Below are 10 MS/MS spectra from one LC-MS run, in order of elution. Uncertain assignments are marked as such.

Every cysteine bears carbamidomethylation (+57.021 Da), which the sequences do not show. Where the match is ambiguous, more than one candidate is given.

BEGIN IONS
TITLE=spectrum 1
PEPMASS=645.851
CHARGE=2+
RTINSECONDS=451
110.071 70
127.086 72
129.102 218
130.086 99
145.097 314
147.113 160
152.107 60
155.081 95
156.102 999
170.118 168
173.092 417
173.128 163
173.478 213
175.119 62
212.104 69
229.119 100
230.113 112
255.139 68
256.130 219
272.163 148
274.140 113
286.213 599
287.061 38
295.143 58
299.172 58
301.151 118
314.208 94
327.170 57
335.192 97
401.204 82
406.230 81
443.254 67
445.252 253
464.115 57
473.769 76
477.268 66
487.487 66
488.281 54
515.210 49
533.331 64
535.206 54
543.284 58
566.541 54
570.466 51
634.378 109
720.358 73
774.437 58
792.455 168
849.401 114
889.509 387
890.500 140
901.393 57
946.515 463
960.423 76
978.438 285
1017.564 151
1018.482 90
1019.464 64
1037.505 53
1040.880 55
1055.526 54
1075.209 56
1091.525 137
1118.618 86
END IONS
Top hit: TATAGPGTTK[hydroxyisobutyryl]TAK (high)
Intensity explained: 44% | Cleavages seen: 8 of 12
Interpreted peaks:
  946.515 y9
  173.092 b2
  889.509 y8
  145.097 a2
  445.252 y8^2+
  256.130 b3-H2O
  129.102 y1-H2O
  792.455 y7
  147.113 y1
  1017.564 y10
  301.151 int(ATAG)
  274.140 b3
  230.113 int(TAG)
  634.378 y5
  130.086 y1-NH3
  155.081 b2-H2O
  1118.618 y11
  473.769 y9^2+
  212.104 int(GPG)
  533.331 y4
  774.437 y7-H2O
  327.170 b4-H2O
  1055.526 b11-H2O

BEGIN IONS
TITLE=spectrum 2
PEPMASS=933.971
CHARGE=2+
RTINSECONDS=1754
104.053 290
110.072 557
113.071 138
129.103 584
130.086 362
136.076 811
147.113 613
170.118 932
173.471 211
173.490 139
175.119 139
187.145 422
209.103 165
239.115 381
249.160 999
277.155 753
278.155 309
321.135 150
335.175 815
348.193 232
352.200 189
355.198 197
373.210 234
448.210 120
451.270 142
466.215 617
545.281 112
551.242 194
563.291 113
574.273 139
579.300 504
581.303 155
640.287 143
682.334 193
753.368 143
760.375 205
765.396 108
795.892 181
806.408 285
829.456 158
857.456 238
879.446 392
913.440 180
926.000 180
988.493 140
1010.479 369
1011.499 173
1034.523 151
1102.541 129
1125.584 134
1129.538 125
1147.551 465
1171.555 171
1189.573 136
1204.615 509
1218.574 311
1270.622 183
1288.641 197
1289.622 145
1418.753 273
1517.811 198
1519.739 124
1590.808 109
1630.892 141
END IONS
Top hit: LYASK[hydroxyisobutyryl]AHMNSVLMGMK (high)
Intensity explained: 65% | Cleavages seen: 13 of 15
Interpreted peaks:
  249.160 a2
  335.175 y3
  136.076 imm. Y
  277.155 b2
  466.215 y4
  147.113 y1
  129.103 y1-H2O
  110.072 imm. H
  579.300 y5
  1147.551 y10
  879.446 y8
  1010.479 y9
  130.086 y1-NH3
  1218.574 y11
  278.155 y2
  104.053 imm. M
  857.456 b7
  373.210 int(ASK[hydroxyisobutyryl])
  348.193 b3
  760.375 y13^2+
  1288.641 b11
  355.198 int(ASK[hydroxyisobutyryl]-H2O)
  1270.622 b11-H2O
  795.892 y14^2+
  1171.555 b10-H2O
  209.103 int(AH)
  829.456 a7
  988.493 b8
  574.273 y10^2+
  1189.573 b10
  1102.541 b9
  1129.538 y10-H2O
  1519.739 y13
  1590.808 y14
  765.396 y7

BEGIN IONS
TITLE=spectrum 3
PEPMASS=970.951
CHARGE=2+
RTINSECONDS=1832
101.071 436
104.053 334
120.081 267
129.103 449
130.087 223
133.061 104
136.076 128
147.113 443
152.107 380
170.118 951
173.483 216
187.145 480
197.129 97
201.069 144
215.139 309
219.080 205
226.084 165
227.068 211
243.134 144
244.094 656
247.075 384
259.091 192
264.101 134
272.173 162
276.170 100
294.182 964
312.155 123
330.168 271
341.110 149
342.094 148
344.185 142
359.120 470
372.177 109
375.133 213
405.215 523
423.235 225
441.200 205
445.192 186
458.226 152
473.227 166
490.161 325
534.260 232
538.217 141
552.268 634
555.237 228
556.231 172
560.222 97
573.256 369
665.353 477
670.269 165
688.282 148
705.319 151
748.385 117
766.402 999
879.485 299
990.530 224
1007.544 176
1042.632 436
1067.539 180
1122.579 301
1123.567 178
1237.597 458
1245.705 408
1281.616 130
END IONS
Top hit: MDQDK[hydroxyisobutyryl]DDQITLEEFK (high)
Intensity explained: 67% | Cleavages seen: 12 of 14
Interpreted peaks:
  766.402 y6
  294.182 y2
  244.094 int(DQ)
  552.268 y4
  405.215 y3-H2O
  187.145 int(IT-CO)
  665.353 y5
  359.120 int(DQD)
  1237.597 y10
  129.103 y1-H2O
  147.113 y1
  101.071 imm. Q
  247.075 b2
  573.256 int(DQDK[hydroxyisobutyryl])
  104.053 imm. M
  490.161 b4
  215.139 int(IT)
  1122.579 y9
  879.485 y7
  330.168 int(DK[hydroxyisobutyryl])
  120.081 imm. F
  534.260 y4-H2O
  130.087 y1-NH3
  375.133 b3
  219.080 a2
  259.091 int(EE)
  445.192 int(DK[hydroxyisobutyryl]D)
  1007.544 y8
  473.227 int(TLEE)
  458.226 int(QDK[hydroxyisobutyryl])
  243.134 int(LE)
  344.185 int(TLE)
  748.385 y6-H2O
  372.177 int(LEE)
  276.170 y2-H2O
  197.129 int(IT-H2O)
  560.222 int(DK[hydroxyisobutyryl]DD)

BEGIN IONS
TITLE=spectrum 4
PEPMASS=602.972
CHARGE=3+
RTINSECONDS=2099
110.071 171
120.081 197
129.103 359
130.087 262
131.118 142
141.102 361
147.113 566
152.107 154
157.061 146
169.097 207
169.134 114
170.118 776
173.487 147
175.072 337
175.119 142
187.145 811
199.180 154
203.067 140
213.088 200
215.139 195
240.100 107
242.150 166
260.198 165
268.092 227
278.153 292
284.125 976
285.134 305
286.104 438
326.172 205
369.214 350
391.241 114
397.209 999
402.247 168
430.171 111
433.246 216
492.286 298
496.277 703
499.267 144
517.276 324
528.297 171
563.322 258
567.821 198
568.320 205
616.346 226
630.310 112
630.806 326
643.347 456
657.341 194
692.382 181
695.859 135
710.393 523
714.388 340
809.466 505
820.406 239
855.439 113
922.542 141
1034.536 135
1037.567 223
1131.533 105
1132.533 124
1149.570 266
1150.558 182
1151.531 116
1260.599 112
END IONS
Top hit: DSTLLQDK[hydroxyisobutyryl]YEHMLK (high)
Intensity explained: 26% | Cleavages seen: 10 of 13
Interpreted peaks:
  147.113 y1
  286.104 b3-H2O
  129.103 y1-H2O
  175.072 a2
  630.806 y9-NH3^2+
  1149.570 y8
  130.087 y1-NH3
  820.406 y6
  657.341 y5
  1150.558 b9
  528.297 y4
  110.071 imm. H
  260.198 y2
  203.067 b2
  695.859 y10^2+
  1034.536 y7
  391.241 y3
  630.310 y9-H2O^2+
  1260.599 y9-NH3
  430.171 int(YEH)

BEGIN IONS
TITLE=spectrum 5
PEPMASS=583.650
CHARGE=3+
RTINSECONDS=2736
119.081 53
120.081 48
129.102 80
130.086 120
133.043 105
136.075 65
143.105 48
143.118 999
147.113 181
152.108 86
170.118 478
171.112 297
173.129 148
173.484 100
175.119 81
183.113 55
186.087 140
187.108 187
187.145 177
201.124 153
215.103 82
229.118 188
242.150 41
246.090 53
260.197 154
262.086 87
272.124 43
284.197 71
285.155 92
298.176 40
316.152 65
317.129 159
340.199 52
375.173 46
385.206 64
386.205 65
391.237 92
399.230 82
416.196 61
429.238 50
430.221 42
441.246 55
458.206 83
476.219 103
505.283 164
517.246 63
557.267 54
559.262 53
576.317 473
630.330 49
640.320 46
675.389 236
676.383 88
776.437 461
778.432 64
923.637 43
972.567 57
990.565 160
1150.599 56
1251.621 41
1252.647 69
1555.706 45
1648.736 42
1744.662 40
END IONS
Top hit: GLLDVTCK[hydroxyisobutyryl]TVANMIK (high)
Intensity explained: 72% | Cleavages seen: 12 of 14
Interpreted peaks:
  143.118 a2
  576.317 y5
  776.437 y7
  171.112 b2
  675.389 y6
  229.118 int(LD)
  187.108 int(DV-CO)
  147.113 y1
  505.283 y4
  990.565 y8
  317.129 int(ANM)
  260.197 y2
  201.124 int(VT)
  173.129 int(VT-CO)
  186.087 int(AN)
  130.086 y1-NH3
  133.043 imm. C(cam)
  476.219 int(TCK[hydroxyisobutyryl])
  285.155 int(VAN)
  391.237 y3
  262.086 int(TC)
  458.206 int(TCK[hydroxyisobutyryl]-H2O)
  215.103 int(DV)
  399.230 b4
  129.102 y1-H2O
  284.197 b3
  386.205 int(TVAN)
  316.152 int(DVT)
  416.196 int(VANM)
  972.567 y8-H2O
  1150.599 y9
  183.113 int(VT-H2O)
  246.090 int(NM)
  429.238 int(LDVT)

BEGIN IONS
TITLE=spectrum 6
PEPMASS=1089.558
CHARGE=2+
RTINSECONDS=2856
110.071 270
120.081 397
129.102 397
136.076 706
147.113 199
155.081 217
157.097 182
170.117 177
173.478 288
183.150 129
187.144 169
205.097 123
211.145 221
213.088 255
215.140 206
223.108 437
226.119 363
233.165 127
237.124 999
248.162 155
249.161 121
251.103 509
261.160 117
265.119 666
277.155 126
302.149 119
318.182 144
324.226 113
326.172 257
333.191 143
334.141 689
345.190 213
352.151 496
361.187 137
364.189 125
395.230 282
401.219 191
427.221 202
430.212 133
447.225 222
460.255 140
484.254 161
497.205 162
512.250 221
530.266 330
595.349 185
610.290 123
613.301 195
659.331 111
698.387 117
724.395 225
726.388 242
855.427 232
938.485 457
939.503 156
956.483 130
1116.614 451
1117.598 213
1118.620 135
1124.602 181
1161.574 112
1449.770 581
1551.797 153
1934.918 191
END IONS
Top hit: TYSYLTPDLWK[hydroxyisobutyryl]ETVFTK (high)
Intensity explained: 50% | Cleavages seen: 9 of 16
Interpreted peaks:
  237.124 a2
  136.076 imm. Y
  334.141 b3-H2O
  265.119 b2
  1449.770 y11
  352.151 b3
  120.081 imm. F
  129.102 y1-H2O
  530.266 int(WK[hydroxyisobutyryl]E)
  395.230 y3
  326.172 int(PDL)
  726.388 int(PDLWK[hydroxyisobutyryl])
  855.427 int(PDLWK[hydroxyisobutyryl]E)
  724.395 y6
  512.250 int(PDLW)
  427.221 int(LTPD)
  147.113 y1
  595.349 y5
  1124.602 y8
  497.205 b4-H2O
  248.162 y2
  364.189 int(SYL)
  610.290 b5-H2O

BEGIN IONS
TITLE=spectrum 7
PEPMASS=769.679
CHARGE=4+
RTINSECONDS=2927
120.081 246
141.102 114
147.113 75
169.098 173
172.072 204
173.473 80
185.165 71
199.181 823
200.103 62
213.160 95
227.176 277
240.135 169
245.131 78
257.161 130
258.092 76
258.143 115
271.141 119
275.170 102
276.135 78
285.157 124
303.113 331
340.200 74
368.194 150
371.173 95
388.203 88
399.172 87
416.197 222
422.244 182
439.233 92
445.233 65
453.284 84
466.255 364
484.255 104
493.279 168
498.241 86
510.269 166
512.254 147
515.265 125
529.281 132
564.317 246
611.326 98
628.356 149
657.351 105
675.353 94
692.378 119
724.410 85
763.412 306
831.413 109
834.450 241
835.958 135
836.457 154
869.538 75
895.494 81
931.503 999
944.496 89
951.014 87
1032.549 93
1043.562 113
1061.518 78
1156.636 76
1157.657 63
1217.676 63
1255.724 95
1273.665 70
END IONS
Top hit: LLGNMIVIVLGHHLGK[hydroxyisobutyryl]DFTPAAQAAFQK (very low)
Interpreted peaks:
  931.503 y9
  199.181 a2
  466.255 y9^2+
  303.113 int(GNM)
  763.412 y7
  227.176 b2
  564.317 y5
  120.081 imm. F
  834.450 y8
  416.197 int(LGNM)
  172.072 int(GN)
  422.244 y3
  169.098 int(PA)
  240.135 int(PAA)
  493.279 y4
  510.269 int(PAAQAA)
  368.194 int(PAAQ)
  512.254 b5-NH3
  529.281 b5
  257.161 y2-H2O
  285.157 int(LGN)
  692.378 y6
  271.141 int(AAQ)
  258.143 y2-NH3
  141.102 int(PA-CO)
  275.170 y2
  213.160 int(IV)
  675.353 y6-NH3
  1032.549 y10
  439.233 int(PAAQA)
  724.410 b7-NH3
  245.131 int(MI)
  276.135 int(FQ)
  147.113 y1
  185.165 int(IV-CO)
  445.233 int(LGHH)
  1217.676 y22^2+
  200.103 int(AQ)

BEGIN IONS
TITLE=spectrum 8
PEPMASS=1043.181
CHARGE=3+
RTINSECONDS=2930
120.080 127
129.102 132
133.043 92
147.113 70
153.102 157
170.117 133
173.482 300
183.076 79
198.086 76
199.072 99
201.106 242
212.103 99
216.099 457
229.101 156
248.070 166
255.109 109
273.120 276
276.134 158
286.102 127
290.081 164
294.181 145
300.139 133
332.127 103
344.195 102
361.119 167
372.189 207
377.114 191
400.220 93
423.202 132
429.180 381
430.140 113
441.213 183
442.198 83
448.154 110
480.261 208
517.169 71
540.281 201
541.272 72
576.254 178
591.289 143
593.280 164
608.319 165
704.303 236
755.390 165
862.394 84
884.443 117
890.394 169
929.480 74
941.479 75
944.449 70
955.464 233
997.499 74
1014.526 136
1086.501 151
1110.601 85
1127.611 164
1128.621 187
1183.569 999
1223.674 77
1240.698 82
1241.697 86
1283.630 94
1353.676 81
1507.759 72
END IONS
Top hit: NTGVSVGQK[hydroxyisobutyryl]GILSCEASAVPMAEFQWFK (high)
Intensity explained: 78% | Cleavages seen: 16 of 27
Interpreted peaks:
  1183.569 y9
  216.099 b2
  429.180 int(PMAE)
  273.120 b3
  201.106 int(PM-CO)
  955.464 y7
  480.261 y3
  372.189 b4
  540.281 b6-H2O
  377.114 int(SCE)
  1128.621 b11 M+1
  441.213 b5-H2O
  576.254 int(PMAEF)
  361.119 int(CEA)
  248.070 int(SC)
  755.390 y5
  608.319 y4
  1127.611 b11
  290.081 int(CE)
  276.134 int(FQ)
  229.101 int(PM)
  1086.501 y8
  294.181 y2
  591.289 y4-NH3
  1014.526 b10
  300.139 int(PMA)
  129.102 y1-H2O
  120.080 imm. F
  884.443 y6
  448.154 int(SCEA)
  255.109 b3-H2O
  332.127 int(MAE)
  344.195 a4
  199.072 b2-NH3
  400.220 int(GQK[hydroxyisobutyryl])
  133.043 imm. C(cam)
  1241.697 b12 M+1
  1110.601 b11-NH3
  442.198 b5-NH3
  1240.698 b12
  1353.676 y11
  1223.674 b12-NH3
  198.086 b2-H2O
  997.499 b10-NH3
  541.272 b6-NH3
  147.113 y1

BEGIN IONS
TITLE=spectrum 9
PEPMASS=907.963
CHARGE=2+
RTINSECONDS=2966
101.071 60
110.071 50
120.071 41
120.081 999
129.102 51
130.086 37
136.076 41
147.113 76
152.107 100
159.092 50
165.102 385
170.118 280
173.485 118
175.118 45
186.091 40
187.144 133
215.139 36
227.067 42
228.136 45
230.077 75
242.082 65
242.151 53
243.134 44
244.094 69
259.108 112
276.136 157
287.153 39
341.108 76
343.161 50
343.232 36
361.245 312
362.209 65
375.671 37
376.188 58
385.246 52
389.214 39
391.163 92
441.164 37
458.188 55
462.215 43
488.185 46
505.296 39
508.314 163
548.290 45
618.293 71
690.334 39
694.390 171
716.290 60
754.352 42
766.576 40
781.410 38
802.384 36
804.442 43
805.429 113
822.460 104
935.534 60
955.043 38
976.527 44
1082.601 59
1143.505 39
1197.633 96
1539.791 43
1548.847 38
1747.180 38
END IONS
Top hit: FQDNLDFIQWFK[hydroxyisobutyryl]K (high)
Intensity explained: 62% | Cleavages seen: 10 of 12
Interpreted peaks:
  120.081 imm. F
  361.245 y2
  694.390 y4
  508.314 y3
  276.136 b2
  805.429 y5-NH3
  259.108 b2-NH3
  822.460 y5
  1197.633 y8
  391.163 b3
  147.113 y1
  230.077 int(DN)
  618.293 b5
  244.094 int(QD)
  362.209 int(FK[hydroxyisobutyryl])
  935.534 y6
  716.290 b6-NH3
  101.071 imm. Q
  1082.601 y7
  376.188 int(LDF)
  458.188 int(DNLD)
  242.151 int(IQ)
  129.102 y1-H2O
  159.092 imm. W
  343.161 int(DNL)
  488.185 b4-NH3
  228.136 int(NL)
  548.290 int(WFK[hydroxyisobutyryl])
  462.215 int(QWF)
  1539.791 y11
  130.086 y1-NH3
  343.232 y2-H2O

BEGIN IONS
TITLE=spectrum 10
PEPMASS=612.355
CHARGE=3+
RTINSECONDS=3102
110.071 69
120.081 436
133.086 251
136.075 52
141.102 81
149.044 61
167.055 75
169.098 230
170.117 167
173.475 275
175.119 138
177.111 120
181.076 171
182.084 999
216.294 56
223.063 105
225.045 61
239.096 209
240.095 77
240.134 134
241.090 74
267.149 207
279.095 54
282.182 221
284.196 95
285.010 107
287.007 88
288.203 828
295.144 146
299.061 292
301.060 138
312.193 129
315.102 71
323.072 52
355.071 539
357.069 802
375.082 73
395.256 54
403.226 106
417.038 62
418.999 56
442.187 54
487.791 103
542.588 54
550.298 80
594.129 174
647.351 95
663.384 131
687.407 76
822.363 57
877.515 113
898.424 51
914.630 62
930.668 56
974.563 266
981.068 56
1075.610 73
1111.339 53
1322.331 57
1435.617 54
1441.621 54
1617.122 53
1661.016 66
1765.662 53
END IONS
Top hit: FFAPAILTPK[hydroxyisobutyryl]LFDLR (high)
Intensity explained: 33% | Cleavages seen: 10 of 14
Interpreted peaks:
  288.203 y2
  120.081 imm. F
  974.563 y7
  282.182 int(PAI)
  267.149 a2
  295.144 b2
  175.119 y1
  240.134 int(APA)
  663.384 y5
  312.193 int(LTP)
  877.515 y6
  403.226 y3
  487.791 y7^2+
  647.351 b6
  550.298 y4
  1075.610 y8

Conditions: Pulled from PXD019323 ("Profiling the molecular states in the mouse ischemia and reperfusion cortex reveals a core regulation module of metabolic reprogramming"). Biological source: Mus musculus. The study examines how lactate accumulating during the ischemia stage of ischemic stroke affects brain injury through protein lysine lactylation. Label-free proteome and lactylproteome profiling compared mouse ischemic cortex from sham mice, mice after 6 h ischemia, and mice after 1.5 h ischemia plus 24 h reperfusion, with three replicates per group. Proteins were digested with trypsin. Spectra were recorded on Q Exactive Plus using HCD fragmentation.